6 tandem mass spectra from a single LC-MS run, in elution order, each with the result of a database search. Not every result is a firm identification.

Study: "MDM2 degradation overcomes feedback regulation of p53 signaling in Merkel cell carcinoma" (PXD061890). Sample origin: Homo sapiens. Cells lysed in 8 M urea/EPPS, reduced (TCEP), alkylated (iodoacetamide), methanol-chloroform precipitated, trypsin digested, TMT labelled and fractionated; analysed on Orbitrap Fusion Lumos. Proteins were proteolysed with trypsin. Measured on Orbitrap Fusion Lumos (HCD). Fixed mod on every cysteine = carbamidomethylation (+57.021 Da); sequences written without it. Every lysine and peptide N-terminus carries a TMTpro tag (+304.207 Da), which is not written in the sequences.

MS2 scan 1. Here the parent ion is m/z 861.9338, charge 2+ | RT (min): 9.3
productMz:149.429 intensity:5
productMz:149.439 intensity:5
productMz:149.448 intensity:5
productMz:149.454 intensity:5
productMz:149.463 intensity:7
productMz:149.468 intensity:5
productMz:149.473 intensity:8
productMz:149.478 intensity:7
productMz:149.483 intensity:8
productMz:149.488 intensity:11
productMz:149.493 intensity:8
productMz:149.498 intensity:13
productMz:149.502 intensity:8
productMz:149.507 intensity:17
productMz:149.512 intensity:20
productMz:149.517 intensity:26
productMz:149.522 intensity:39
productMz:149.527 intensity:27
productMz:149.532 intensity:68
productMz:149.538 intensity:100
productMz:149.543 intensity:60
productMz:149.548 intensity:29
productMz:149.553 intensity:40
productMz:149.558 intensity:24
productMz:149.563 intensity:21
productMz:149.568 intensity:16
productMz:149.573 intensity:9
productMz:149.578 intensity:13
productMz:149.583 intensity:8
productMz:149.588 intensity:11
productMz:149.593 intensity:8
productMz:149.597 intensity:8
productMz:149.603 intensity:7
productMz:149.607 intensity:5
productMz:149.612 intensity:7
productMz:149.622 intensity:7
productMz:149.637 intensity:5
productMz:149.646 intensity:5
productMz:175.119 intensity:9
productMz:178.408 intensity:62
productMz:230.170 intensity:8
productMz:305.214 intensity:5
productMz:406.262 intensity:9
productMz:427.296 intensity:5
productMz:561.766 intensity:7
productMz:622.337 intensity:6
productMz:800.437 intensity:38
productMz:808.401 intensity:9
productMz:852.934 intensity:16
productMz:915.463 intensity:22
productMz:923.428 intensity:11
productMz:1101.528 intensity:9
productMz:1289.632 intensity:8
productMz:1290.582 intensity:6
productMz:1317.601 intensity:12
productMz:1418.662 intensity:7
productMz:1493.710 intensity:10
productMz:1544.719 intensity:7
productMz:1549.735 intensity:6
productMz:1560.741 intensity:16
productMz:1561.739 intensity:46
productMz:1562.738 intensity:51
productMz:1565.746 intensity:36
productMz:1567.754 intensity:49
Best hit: TSEADDAAGAAAAAAR
ID confidence: 0.70
Lower-ranked matches: something unlisted (prob. 0.30)
Observed mass: 1721.853 Da
Peak labels:
productMz:149.429 intensity:5 id:unassigned
productMz:149.439 intensity:5 id:unassigned
productMz:149.448 intensity:5 id:unassigned
productMz:149.454 intensity:5 id:unassigned
productMz:149.463 intensity:7 id:unassigned
productMz:149.468 intensity:5 id:unassigned
productMz:149.473 intensity:8 id:unassigned
productMz:149.478 intensity:7 id:unassigned
productMz:149.483 intensity:8 id:unassigned
productMz:149.488 intensity:11 id:unassigned
productMz:149.493 intensity:8 id:unassigned
productMz:149.498 intensity:13 id:unassigned
productMz:149.502 intensity:8 id:unassigned
productMz:149.507 intensity:17 id:unassigned
productMz:149.512 intensity:20 id:unassigned
productMz:149.517 intensity:26 id:unassigned
productMz:149.522 intensity:39 id:unassigned
productMz:149.527 intensity:27 id:unassigned
productMz:149.532 intensity:68 id:unassigned
productMz:149.538 intensity:100 id:unassigned
productMz:149.543 intensity:60 id:unassigned
productMz:149.548 intensity:29 id:unassigned
productMz:149.553 intensity:40 id:unassigned
productMz:149.558 intensity:24 id:unassigned
productMz:149.563 intensity:21 id:unassigned
productMz:149.568 intensity:16 id:unassigned
productMz:149.573 intensity:9 id:unassigned
productMz:149.578 intensity:13 id:unassigned
productMz:149.583 intensity:8 id:unassigned
productMz:149.588 intensity:11 id:unassigned
productMz:149.593 intensity:8 id:unassigned
productMz:149.597 intensity:8 id:unassigned
productMz:149.603 intensity:7 id:unassigned
productMz:149.607 intensity:5 id:unassigned
productMz:149.612 intensity:7 id:unassigned
productMz:149.622 intensity:7 id:unassigned
productMz:149.637 intensity:5 id:unassigned
productMz:149.646 intensity:5 id:unassigned
productMz:175.119 intensity:9 id:y1
productMz:178.408 intensity:62 id:unassigned
productMz:230.170 intensity:8 id:unassigned
productMz:305.214 intensity:5 id:intact tag
productMz:406.262 intensity:9 id:b1
productMz:427.296 intensity:5 id:unassigned
productMz:561.766 intensity:7 id:unassigned
productMz:622.337 intensity:6 id:b3
productMz:800.437 intensity:38 id:y10
productMz:808.401 intensity:9 id:b5
productMz:852.934 intensity:16 id:precursor-18(2+)
productMz:915.463 intensity:22 id:y11
productMz:923.428 intensity:11 id:b6
productMz:1101.528 intensity:9 id:y13
productMz:1289.632 intensity:8 id:unassigned
productMz:1290.582 intensity:6 id:unassigned
productMz:1317.601 intensity:12 id:y15
productMz:1418.662 intensity:7 id:unassigned
productMz:1493.710 intensity:10 id:unassigned
productMz:1544.719 intensity:7 id:unassigned
productMz:1549.735 intensity:6 id:unassigned
productMz:1560.741 intensity:16 id:unassigned
productMz:1561.739 intensity:46 id:unassigned
productMz:1562.738 intensity:51 id:unassigned
productMz:1565.746 intensity:36 id:unassigned
productMz:1567.754 intensity:49 id:unassigned

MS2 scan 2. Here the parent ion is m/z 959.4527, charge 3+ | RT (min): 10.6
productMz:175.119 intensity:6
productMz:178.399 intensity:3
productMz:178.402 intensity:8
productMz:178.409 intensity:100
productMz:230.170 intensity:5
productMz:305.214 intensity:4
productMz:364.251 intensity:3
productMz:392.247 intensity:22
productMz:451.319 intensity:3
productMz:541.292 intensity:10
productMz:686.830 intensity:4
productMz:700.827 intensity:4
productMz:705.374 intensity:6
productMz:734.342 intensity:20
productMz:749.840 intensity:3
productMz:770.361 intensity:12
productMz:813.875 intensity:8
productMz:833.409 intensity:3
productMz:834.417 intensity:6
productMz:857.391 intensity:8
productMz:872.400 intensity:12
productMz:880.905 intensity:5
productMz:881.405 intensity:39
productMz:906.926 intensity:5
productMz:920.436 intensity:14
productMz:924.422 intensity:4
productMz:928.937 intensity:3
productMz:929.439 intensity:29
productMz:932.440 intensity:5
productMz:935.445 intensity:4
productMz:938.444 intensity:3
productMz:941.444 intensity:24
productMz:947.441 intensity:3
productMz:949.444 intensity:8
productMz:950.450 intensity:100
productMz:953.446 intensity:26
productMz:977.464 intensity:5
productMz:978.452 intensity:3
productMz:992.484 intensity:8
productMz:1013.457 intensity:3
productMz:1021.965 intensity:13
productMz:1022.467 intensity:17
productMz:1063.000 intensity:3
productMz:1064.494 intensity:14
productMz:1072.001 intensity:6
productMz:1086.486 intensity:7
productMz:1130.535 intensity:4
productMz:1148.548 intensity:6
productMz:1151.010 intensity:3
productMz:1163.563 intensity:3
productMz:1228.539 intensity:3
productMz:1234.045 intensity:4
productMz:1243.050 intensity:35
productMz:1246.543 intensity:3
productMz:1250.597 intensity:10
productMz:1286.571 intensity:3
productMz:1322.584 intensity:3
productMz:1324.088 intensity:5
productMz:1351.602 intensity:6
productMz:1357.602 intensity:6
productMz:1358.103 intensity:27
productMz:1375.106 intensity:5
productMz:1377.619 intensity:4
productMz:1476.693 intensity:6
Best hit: SPSEESAPTTSPESVSGSVPSSGSSGR and a sodium ion in place of a proton (+21.982 Da), position not fixed by the fragments
ID confidence: 0.90
Source protein: UV excision repair protein RAD23 homolog A (RAD23A, P54725)
Taxon: Homo sapiens
Observed mass: 2875.336 Da
Peak labels:
productMz:175.119 intensity:6 id:y1
productMz:178.399 intensity:3 id:unassigned
productMz:178.402 intensity:8 id:unassigned
productMz:178.409 intensity:100 id:unassigned
productMz:230.170 intensity:5 id:unassigned
productMz:305.214 intensity:4 id:intact tag
productMz:364.251 intensity:3 id:a1
productMz:392.247 intensity:22 id:b1
productMz:451.319 intensity:3 id:unassigned
productMz:541.292 intensity:10 id:unassigned
productMz:686.830 intensity:4 id:unassigned
productMz:700.827 intensity:4 id:unassigned
productMz:705.374 intensity:6 id:b4
productMz:734.342 intensity:20 id:y8
productMz:749.840 intensity:3 id:y16(2+)
productMz:770.361 intensity:12 id:unassigned
productMz:813.875 intensity:8 id:unassigned
productMz:833.409 intensity:3 id:y9
productMz:834.417 intensity:6 id:b5
productMz:857.391 intensity:8 id:unassigned
productMz:872.400 intensity:12 id:unassigned
productMz:880.905 intensity:5 id:unassigned
productMz:881.405 intensity:39 id:unassigned
productMz:906.926 intensity:5 id:unassigned
productMz:920.436 intensity:14 id:y10
productMz:924.422 intensity:4 id:unassigned
productMz:928.937 intensity:3 id:unassigned
productMz:929.439 intensity:29 id:unassigned
productMz:932.440 intensity:5 id:unassigned
productMz:935.445 intensity:4 id:unassigned
productMz:938.444 intensity:3 id:unassigned
productMz:941.444 intensity:24 id:unassigned
productMz:947.441 intensity:3 id:unassigned
productMz:949.444 intensity:8 id:unassigned
productMz:950.450 intensity:100 id:unassigned
productMz:953.446 intensity:26 id:precursor-18(3+)
productMz:977.464 intensity:5 id:y11
productMz:978.452 intensity:3 id:y21(2+)
productMz:992.484 intensity:8 id:b7
productMz:1013.457 intensity:3 id:y22-17(2+)
productMz:1021.965 intensity:13 id:y22(2+)
productMz:1022.467 intensity:17 id:y22(2+) iso1
productMz:1063.000 intensity:3 id:unassigned
productMz:1064.494 intensity:14 id:y12
productMz:1072.001 intensity:6 id:unassigned
productMz:1086.486 intensity:7 id:y23(2+)
productMz:1130.535 intensity:4 id:unassigned
productMz:1148.548 intensity:6 id:unassigned
productMz:1151.010 intensity:3 id:y24(2+)
productMz:1163.563 intensity:3 id:y13
productMz:1228.539 intensity:3 id:unassigned
productMz:1234.045 intensity:4 id:y26-18(2+)
productMz:1243.050 intensity:35 id:y26(2+)
productMz:1246.543 intensity:3 id:unassigned
productMz:1250.597 intensity:10 id:y14
productMz:1286.571 intensity:3 id:unassigned
productMz:1322.584 intensity:3 id:unassigned
productMz:1324.088 intensity:5 id:unassigned
productMz:1351.602 intensity:6 id:unassigned
productMz:1357.602 intensity:6 id:unassigned
productMz:1358.103 intensity:27 id:unassigned
productMz:1375.106 intensity:5 id:unassigned
productMz:1377.619 intensity:4 id:unassigned
productMz:1476.693 intensity:6 id:unassigned

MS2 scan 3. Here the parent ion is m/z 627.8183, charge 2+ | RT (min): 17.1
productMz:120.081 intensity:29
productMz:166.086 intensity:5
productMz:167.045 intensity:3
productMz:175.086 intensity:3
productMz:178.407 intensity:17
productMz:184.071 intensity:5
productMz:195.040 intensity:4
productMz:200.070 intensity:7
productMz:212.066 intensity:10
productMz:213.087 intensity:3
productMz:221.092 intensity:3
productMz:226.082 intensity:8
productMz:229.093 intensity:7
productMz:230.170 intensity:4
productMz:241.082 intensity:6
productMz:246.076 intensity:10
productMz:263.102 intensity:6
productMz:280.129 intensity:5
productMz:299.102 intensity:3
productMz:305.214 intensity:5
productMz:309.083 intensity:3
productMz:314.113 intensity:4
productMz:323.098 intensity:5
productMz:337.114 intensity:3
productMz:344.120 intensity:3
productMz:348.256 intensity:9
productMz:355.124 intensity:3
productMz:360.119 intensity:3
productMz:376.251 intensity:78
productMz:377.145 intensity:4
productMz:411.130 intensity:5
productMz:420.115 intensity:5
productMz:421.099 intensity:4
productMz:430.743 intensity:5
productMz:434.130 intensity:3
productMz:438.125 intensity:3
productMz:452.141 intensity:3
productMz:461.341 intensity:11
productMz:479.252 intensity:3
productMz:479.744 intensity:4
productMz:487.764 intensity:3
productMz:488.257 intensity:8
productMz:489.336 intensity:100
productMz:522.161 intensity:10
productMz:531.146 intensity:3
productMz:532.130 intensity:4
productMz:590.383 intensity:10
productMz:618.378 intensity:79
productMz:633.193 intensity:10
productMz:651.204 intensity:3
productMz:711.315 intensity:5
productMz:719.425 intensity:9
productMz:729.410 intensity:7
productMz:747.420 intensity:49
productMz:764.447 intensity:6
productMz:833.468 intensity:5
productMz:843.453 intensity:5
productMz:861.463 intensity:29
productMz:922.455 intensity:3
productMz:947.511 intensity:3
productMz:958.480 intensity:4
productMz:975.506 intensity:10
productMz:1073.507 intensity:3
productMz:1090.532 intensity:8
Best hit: AIEENNNF
ID confidence: 0.65
Lower-ranked matches: ALEENNNF (prob. 0.30)
The I/L forms fit the peaks equally well.
Observed mass: 1253.622 Da
Peak labels, assuming the first:
productMz:120.081 intensity:29 id:imm F
productMz:166.086 intensity:5 id:y1
productMz:167.045 intensity:3 id:unassigned
productMz:175.086 intensity:3 id:unassigned
productMz:178.407 intensity:17 id:unassigned
productMz:184.071 intensity:5 id:unassigned
productMz:195.040 intensity:4 id:unassigned
productMz:200.070 intensity:7 id:unassigned
productMz:212.066 intensity:10 id:unassigned
productMz:213.087 intensity:3 id:unassigned
productMz:221.092 intensity:3 id:unassigned
productMz:226.082 intensity:8 id:unassigned
productMz:229.093 intensity:7 id:int NN
productMz:230.170 intensity:4 id:unassigned
productMz:241.082 intensity:6 id:unassigned
productMz:246.076 intensity:10 id:unassigned
productMz:263.102 intensity:6 id:y2-17
productMz:280.129 intensity:5 id:y2
productMz:299.102 intensity:3 id:unassigned
productMz:305.214 intensity:5 id:intact tag
productMz:309.083 intensity:3 id:unassigned
productMz:314.113 intensity:4 id:unassigned
productMz:323.098 intensity:5 id:unassigned
productMz:337.114 intensity:3 id:unassigned
productMz:344.120 intensity:3 id:unassigned
productMz:348.256 intensity:9 id:a1
productMz:355.124 intensity:3 id:unassigned
productMz:360.119 intensity:3 id:unassigned
productMz:376.251 intensity:78 id:b1
productMz:377.145 intensity:4 id:y3-17
productMz:411.130 intensity:5 id:unassigned
productMz:420.115 intensity:5 id:unassigned
productMz:421.099 intensity:4 id:unassigned
productMz:430.743 intensity:5 id:unassigned
productMz:434.130 intensity:3 id:unassigned
productMz:438.125 intensity:3 id:unassigned
productMz:452.141 intensity:3 id:unassigned
productMz:461.341 intensity:11 id:a2
productMz:479.252 intensity:3 id:unassigned
productMz:479.744 intensity:4 id:unassigned
productMz:487.764 intensity:3 id:unassigned
productMz:488.257 intensity:8 id:unassigned
productMz:489.336 intensity:100 id:b2
productMz:522.161 intensity:10 id:unassigned
productMz:531.146 intensity:3 id:unassigned
productMz:532.130 intensity:4 id:unassigned
productMz:590.383 intensity:10 id:a3
productMz:618.378 intensity:79 id:b3
productMz:633.193 intensity:10 id:unassigned
productMz:651.204 intensity:3 id:unassigned
productMz:711.315 intensity:5 id:unassigned
productMz:719.425 intensity:9 id:a4
productMz:729.410 intensity:7 id:b4-18
productMz:747.420 intensity:49 id:b4
productMz:764.447 intensity:6 id:unassigned
productMz:833.468 intensity:5 id:a5
productMz:843.453 intensity:5 id:b5-18
productMz:861.463 intensity:29 id:b5
productMz:922.455 intensity:3 id:unassigned
productMz:947.511 intensity:3 id:a6
productMz:958.480 intensity:4 id:b6-17
productMz:975.506 intensity:10 id:b6
productMz:1073.507 intensity:3 id:unassigned
productMz:1090.532 intensity:8 id:unassigned

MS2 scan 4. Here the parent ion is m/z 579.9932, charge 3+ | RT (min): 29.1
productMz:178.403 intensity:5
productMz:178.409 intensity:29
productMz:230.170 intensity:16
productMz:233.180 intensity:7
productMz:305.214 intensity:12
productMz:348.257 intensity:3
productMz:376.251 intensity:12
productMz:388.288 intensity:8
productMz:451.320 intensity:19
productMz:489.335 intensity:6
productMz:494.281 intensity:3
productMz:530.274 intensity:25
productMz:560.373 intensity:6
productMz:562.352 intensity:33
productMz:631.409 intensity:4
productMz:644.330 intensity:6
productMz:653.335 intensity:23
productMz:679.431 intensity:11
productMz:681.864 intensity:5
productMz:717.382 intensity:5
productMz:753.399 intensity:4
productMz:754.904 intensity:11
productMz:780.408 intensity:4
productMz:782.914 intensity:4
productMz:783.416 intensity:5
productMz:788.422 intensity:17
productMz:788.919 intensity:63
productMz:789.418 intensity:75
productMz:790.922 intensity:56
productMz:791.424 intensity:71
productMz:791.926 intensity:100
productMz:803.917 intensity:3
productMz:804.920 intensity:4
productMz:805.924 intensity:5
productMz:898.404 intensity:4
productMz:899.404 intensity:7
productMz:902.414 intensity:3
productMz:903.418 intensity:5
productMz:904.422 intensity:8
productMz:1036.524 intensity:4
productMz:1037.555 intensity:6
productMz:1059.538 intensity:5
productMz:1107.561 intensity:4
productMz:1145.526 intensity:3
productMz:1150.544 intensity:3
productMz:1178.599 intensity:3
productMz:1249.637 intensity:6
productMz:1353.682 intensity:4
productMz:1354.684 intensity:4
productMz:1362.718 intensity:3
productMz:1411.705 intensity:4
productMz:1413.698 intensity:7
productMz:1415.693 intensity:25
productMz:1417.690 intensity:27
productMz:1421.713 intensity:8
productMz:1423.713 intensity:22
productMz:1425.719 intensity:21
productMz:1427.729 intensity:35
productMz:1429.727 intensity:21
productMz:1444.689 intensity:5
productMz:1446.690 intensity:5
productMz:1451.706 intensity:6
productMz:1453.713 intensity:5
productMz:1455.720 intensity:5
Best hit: ALAAAGYDVEK and a sodium ion in place of a proton (+21.982 Da), position not fixed by the fragments
ID confidence: 0.40
Lower-ranked matches: something unlisted (prob. 0.60)
Observed mass: 1736.958 Da
Peak labels:
productMz:178.403 intensity:5 id:unassigned
productMz:178.409 intensity:29 id:unassigned
productMz:230.170 intensity:16 id:unassigned
productMz:233.180 intensity:7 id:unassigned
productMz:305.214 intensity:12 id:intact tag
productMz:348.257 intensity:3 id:a1
productMz:376.251 intensity:12 id:b1
productMz:388.288 intensity:8 id:unassigned
productMz:451.320 intensity:19 id:y1
productMz:489.335 intensity:6 id:b2
productMz:494.281 intensity:3 id:unassigned
productMz:530.274 intensity:25 id:unassigned
productMz:560.373 intensity:6 id:b3
productMz:562.352 intensity:33 id:y2-18
productMz:631.409 intensity:4 id:b4
productMz:644.330 intensity:6 id:unassigned
productMz:653.335 intensity:23 id:unassigned
productMz:679.431 intensity:11 id:y3
productMz:681.864 intensity:5 id:y10(2+)
productMz:717.382 intensity:5 id:unassigned
productMz:753.399 intensity:4 id:unassigned
productMz:754.904 intensity:11 id:unassigned
productMz:780.408 intensity:4 id:unassigned
productMz:782.914 intensity:4 id:unassigned
productMz:783.416 intensity:5 id:unassigned
productMz:788.422 intensity:17 id:unassigned
productMz:788.919 intensity:63 id:unassigned
productMz:789.418 intensity:75 id:unassigned
productMz:790.922 intensity:56 id:unassigned
productMz:791.424 intensity:71 id:unassigned
productMz:791.926 intensity:100 id:unassigned
productMz:803.917 intensity:3 id:unassigned
productMz:804.920 intensity:4 id:unassigned
productMz:805.924 intensity:5 id:unassigned
productMz:898.404 intensity:4 id:unassigned
productMz:899.404 intensity:7 id:unassigned
productMz:902.414 intensity:3 id:unassigned
productMz:903.418 intensity:5 id:unassigned
productMz:904.422 intensity:8 id:unassigned
productMz:1036.524 intensity:4 id:y6
productMz:1037.555 intensity:6 id:unassigned
productMz:1059.538 intensity:5 id:b8
productMz:1107.561 intensity:4 id:y7
productMz:1145.526 intensity:3 id:unassigned
productMz:1150.544 intensity:3 id:unassigned
productMz:1178.599 intensity:3 id:y8
productMz:1249.637 intensity:6 id:y9
productMz:1353.682 intensity:4 id:unassigned
productMz:1354.684 intensity:4 id:unassigned
productMz:1362.718 intensity:3 id:y10
productMz:1411.705 intensity:4 id:unassigned
productMz:1413.698 intensity:7 id:unassigned
productMz:1415.693 intensity:25 id:unassigned
productMz:1417.690 intensity:27 id:unassigned
productMz:1421.713 intensity:8 id:unassigned
productMz:1423.713 intensity:22 id:unassigned
productMz:1425.719 intensity:21 id:unassigned
productMz:1427.729 intensity:35 id:unassigned
productMz:1429.727 intensity:21 id:unassigned
productMz:1444.689 intensity:5 id:unassigned
productMz:1446.690 intensity:5 id:unassigned
productMz:1451.706 intensity:6 id:unassigned
productMz:1453.713 intensity:5 id:unassigned
productMz:1455.720 intensity:5 id:unassigned

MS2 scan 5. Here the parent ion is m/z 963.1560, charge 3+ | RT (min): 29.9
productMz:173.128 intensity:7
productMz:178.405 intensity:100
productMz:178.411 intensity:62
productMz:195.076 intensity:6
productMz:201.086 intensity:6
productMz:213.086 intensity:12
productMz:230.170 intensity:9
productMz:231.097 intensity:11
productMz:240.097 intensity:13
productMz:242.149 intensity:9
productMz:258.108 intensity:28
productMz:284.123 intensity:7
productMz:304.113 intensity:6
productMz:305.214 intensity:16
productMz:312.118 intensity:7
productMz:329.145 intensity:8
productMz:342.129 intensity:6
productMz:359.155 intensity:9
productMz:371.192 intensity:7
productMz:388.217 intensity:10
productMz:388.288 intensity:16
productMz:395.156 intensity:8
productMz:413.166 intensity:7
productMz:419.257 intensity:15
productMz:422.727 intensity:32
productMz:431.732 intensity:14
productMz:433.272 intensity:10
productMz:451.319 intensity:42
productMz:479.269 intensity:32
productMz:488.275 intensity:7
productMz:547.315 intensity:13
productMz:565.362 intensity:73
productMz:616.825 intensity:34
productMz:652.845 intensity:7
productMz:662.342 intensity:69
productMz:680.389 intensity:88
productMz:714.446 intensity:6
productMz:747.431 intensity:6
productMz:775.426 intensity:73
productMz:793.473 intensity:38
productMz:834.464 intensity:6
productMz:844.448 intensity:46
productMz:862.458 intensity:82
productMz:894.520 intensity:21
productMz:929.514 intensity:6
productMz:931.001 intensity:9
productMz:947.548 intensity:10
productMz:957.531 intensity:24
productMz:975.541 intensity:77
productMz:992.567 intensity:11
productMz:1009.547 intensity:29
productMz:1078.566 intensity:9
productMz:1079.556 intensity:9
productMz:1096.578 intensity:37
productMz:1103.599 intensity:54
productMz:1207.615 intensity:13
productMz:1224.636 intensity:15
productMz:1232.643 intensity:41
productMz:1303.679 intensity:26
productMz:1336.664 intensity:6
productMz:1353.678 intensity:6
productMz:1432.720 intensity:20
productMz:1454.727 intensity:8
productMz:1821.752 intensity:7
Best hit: NQDLSLQEAETEQSDTLDNK via the M+1 peak
ID confidence: 0.99
Modified residues: only the fixed ones
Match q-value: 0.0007
Source protein: Rho GTPase-activating protein 21 (ARHGAP21, Q5T5U3)
Taxon: Homo sapiens
Observed mass: 2886.446 Da (M+1 peak)
Peak labels:
productMz:173.128 intensity:7 id:unassigned
productMz:178.405 intensity:100 id:unassigned
productMz:178.411 intensity:62 id:unassigned
productMz:195.076 intensity:6 id:unassigned
productMz:201.086 intensity:6 id:int EA
productMz:213.086 intensity:12 id:int ET-18
productMz:230.170 intensity:9 id:unassigned
productMz:231.097 intensity:11 id:int ET
productMz:240.097 intensity:13 id:int QE-18
productMz:242.149 intensity:9 id:int LQ
productMz:258.108 intensity:28 id:int QE
productMz:284.123 intensity:7 id:unassigned
productMz:304.113 intensity:6 id:int SDT
productMz:305.214 intensity:16 id:intact tag
productMz:312.118 intensity:7 id:unassigned
productMz:329.145 intensity:8 id:int QEA
productMz:342.129 intensity:6 id:unassigned
productMz:359.155 intensity:9 id:int TEQ
productMz:371.192 intensity:7 id:int LQE
productMz:388.217 intensity:10 id:unassigned
productMz:388.288 intensity:16 id:unassigned
productMz:395.156 intensity:8 id:unassigned
productMz:413.166 intensity:7 id:unassigned
productMz:419.257 intensity:15 id:b1
productMz:422.727 intensity:32 id:unassigned
productMz:431.732 intensity:14 id:unassigned
productMz:433.272 intensity:10 id:unassigned
productMz:451.319 intensity:42 id:y1
productMz:479.269 intensity:32 id:unassigned
productMz:488.275 intensity:7 id:unassigned
productMz:547.315 intensity:13 id:b2
productMz:565.362 intensity:73 id:y2
productMz:616.825 intensity:34 id:unassigned
productMz:652.845 intensity:7 id:unassigned
productMz:662.342 intensity:69 id:b3
productMz:680.389 intensity:88 id:y3
productMz:714.446 intensity:6 id:unassigned
productMz:747.431 intensity:6 id:a4
productMz:775.426 intensity:73 id:b4
productMz:793.473 intensity:38 id:y4
productMz:834.464 intensity:6 id:a5
productMz:844.448 intensity:46 id:b5-18
productMz:862.458 intensity:82 id:b5
productMz:894.520 intensity:21 id:y5
productMz:929.514 intensity:6 id:unassigned
productMz:931.001 intensity:9 id:unassigned
productMz:947.548 intensity:10 id:a6
productMz:957.531 intensity:24 id:b6-18
productMz:975.541 intensity:77 id:b6
productMz:992.567 intensity:11 id:unassigned
productMz:1009.547 intensity:29 id:y6
productMz:1078.566 intensity:9 id:y7-18
productMz:1079.556 intensity:9 id:y7-17
productMz:1096.578 intensity:37 id:y7
productMz:1103.599 intensity:54 id:b7
productMz:1207.615 intensity:13 id:y8-17
productMz:1224.636 intensity:15 id:y8
productMz:1232.643 intensity:41 id:b8
productMz:1303.679 intensity:26 id:b9
productMz:1336.664 intensity:6 id:y9-17
productMz:1353.678 intensity:6 id:y9
productMz:1432.720 intensity:20 id:b10
productMz:1454.727 intensity:8 id:y10
productMz:1821.752 intensity:7 id:unassigned

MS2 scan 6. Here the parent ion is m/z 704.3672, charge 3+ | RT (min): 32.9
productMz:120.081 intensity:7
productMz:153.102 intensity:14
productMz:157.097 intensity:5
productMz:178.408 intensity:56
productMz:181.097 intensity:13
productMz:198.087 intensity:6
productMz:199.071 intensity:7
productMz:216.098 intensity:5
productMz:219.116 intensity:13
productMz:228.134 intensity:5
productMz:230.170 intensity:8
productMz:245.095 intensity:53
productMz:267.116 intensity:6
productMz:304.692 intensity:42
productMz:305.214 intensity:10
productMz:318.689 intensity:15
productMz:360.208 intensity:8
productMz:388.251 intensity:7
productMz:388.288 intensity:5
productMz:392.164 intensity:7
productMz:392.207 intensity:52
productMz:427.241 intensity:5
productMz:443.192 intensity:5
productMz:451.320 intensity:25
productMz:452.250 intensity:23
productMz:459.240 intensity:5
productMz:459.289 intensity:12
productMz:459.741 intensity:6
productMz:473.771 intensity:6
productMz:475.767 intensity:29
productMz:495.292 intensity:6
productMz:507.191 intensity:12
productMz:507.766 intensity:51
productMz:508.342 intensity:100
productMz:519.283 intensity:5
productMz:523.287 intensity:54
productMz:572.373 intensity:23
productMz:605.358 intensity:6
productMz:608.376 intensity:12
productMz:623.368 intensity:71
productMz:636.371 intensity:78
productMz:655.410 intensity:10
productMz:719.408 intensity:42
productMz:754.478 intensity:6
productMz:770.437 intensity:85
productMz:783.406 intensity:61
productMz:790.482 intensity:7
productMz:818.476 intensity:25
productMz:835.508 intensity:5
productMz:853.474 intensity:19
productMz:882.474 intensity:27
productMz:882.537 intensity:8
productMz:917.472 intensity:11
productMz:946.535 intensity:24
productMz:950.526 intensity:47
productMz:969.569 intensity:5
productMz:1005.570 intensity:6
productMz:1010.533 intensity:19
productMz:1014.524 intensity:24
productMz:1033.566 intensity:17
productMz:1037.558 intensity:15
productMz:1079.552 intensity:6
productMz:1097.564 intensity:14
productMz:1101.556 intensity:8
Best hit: M[Dioxidation]AIMVQSPM[Oxidation]FDGK
ID confidence: 0.55
Lower-ranked matches: MAIM[Dioxidation]VQSPM[Oxidation]FDGK (prob. 0.35)
Localization is not certain.
Source protein: Poly [ADP-ribose] polymerase 1 (PARP1, P09874)
Taxon: Homo sapiens
Observed mass: 2110.080 Da
Peak labels, assuming the first:
productMz:120.081 intensity:7 id:imm F
productMz:153.102 intensity:14 id:unassigned
productMz:157.097 intensity:5 id:unassigned
productMz:178.408 intensity:56 id:unassigned
productMz:181.097 intensity:13 id:unassigned
productMz:198.087 intensity:6 id:unassigned
productMz:199.071 intensity:7 id:unassigned
productMz:216.098 intensity:5 id:unassigned
productMz:219.116 intensity:13 id:unassigned
productMz:228.134 intensity:5 id:unassigned
productMz:230.170 intensity:8 id:unassigned
productMz:245.095 intensity:53 id:unassigned
productMz:267.116 intensity:6 id:unassigned
productMz:304.692 intensity:42 id:unassigned
productMz:305.214 intensity:10 id:intact tag
productMz:318.689 intensity:15 id:unassigned
productMz:360.208 intensity:8 id:unassigned
productMz:388.251 intensity:7 id:unassigned
productMz:388.288 intensity:5 id:unassigned
productMz:392.164 intensity:7 id:int PM[Oxidation]F
productMz:392.207 intensity:52 id:unassigned
productMz:427.241 intensity:5 id:y5-64(2+)
productMz:443.192 intensity:5 id:unassigned
productMz:451.320 intensity:25 id:y1
productMz:452.250 intensity:23 id:unassigned
productMz:459.240 intensity:5 id:y5(2+)
productMz:459.289 intensity:12 id:unassigned
productMz:459.741 intensity:6 id:y5(2+) iso1
productMz:473.771 intensity:6 id:unassigned
productMz:475.767 intensity:29 id:y6-64(2+)
productMz:495.292 intensity:6 id:unassigned
productMz:507.191 intensity:12 id:int PM[Oxidation]FD
productMz:507.766 intensity:51 id:y6(2+)
productMz:508.342 intensity:100 id:y2
productMz:519.283 intensity:5 id:unassigned
productMz:523.287 intensity:54 id:unassigned
productMz:572.373 intensity:23 id:unassigned
productMz:605.358 intensity:6 id:y3-18
productMz:608.376 intensity:12 id:unassigned
productMz:623.368 intensity:71 id:y3
productMz:636.371 intensity:78 id:unassigned
productMz:655.410 intensity:10 id:unassigned
productMz:719.408 intensity:42 id:unassigned
productMz:754.478 intensity:6 id:unassigned
productMz:770.437 intensity:85 id:y4
productMz:783.406 intensity:61 id:b4
productMz:790.482 intensity:7 id:unassigned
productMz:818.476 intensity:25 id:unassigned
productMz:835.508 intensity:5 id:unassigned
productMz:853.474 intensity:19 id:y5-64
productMz:882.474 intensity:27 id:b5
productMz:882.537 intensity:8 id:unassigned
productMz:917.472 intensity:11 id:y5
productMz:946.535 intensity:24 id:unassigned
productMz:950.526 intensity:47 id:y6-64
productMz:969.569 intensity:5 id:unassigned
productMz:1005.570 intensity:6 id:unassigned
productMz:1010.533 intensity:19 id:b6
productMz:1014.524 intensity:24 id:y6
productMz:1033.566 intensity:17 id:unassigned
productMz:1037.558 intensity:15 id:y7-64
productMz:1079.552 intensity:6 id:b7-18
productMz:1097.564 intensity:14 id:b7
productMz:1101.556 intensity:8 id:y7